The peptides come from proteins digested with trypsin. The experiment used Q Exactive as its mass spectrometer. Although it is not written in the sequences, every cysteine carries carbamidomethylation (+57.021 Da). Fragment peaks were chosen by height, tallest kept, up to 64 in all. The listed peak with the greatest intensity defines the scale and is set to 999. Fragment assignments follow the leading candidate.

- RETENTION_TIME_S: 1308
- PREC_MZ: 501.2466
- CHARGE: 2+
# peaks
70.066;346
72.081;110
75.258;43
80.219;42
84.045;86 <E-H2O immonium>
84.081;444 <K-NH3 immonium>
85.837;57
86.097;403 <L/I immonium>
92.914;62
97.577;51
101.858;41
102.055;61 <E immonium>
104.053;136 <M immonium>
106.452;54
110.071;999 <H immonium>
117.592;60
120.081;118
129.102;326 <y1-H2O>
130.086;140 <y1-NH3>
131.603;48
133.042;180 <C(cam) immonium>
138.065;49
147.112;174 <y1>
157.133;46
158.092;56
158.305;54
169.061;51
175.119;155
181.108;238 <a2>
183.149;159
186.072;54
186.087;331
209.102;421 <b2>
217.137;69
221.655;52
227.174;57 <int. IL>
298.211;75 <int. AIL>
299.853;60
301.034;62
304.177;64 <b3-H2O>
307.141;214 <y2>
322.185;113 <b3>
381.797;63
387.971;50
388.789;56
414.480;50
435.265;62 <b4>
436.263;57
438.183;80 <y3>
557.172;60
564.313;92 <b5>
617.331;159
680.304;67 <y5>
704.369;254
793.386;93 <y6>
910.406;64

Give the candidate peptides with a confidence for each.
1) HAILEMCK	firm

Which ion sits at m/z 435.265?
m/z: 435.265 | Ion: b4 | Description: the first 4 residues (HAIL), charge 1+

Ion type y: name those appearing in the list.
y1, y2, y3, y5 and y6.

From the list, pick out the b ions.
b2, b3, b4 and b5.